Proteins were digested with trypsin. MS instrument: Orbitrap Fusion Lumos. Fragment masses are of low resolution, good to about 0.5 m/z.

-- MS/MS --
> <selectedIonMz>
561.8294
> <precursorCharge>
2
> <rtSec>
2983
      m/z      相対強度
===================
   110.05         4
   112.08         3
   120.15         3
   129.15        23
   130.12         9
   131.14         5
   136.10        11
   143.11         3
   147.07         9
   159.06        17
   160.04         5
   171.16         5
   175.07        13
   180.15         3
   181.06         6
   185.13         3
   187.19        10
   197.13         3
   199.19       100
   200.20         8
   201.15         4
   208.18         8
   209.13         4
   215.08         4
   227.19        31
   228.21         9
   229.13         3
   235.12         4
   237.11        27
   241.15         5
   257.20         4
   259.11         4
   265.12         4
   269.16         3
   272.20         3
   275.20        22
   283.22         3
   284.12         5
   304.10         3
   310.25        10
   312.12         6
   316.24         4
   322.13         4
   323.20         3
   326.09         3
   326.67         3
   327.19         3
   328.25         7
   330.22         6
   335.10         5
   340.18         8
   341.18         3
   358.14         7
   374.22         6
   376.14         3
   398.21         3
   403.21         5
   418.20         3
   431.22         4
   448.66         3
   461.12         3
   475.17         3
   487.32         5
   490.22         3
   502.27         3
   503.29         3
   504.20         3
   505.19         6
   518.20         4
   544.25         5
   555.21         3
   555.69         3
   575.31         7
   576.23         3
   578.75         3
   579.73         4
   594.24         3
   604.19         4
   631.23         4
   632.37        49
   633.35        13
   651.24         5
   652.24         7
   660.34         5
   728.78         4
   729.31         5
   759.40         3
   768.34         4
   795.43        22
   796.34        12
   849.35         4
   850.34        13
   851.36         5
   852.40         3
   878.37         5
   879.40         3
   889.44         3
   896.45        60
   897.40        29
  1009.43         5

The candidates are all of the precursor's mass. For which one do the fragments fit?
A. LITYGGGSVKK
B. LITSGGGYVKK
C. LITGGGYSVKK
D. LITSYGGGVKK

LITYGGGSVKK (A). Totals of matched b and y ions: 16 for A, 14 for B, 13 for C and 13 for D.

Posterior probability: 99%
Assignments:
129.15 → y1-H2O
136.10 → immonium Y
147.07 → y1
199.19 → a2
227.19 → b2
257.20 → y2-H2O
275.20 → y2
310.25 → b3-H2O
328.25 → b3
374.22 → y3
575.31 → y6
576.23 → y6 13C
632.37 → y7
633.35 → y7 13C
795.43 → y8
796.34 → y8 13C
896.45 → y9
897.40 → y9 13C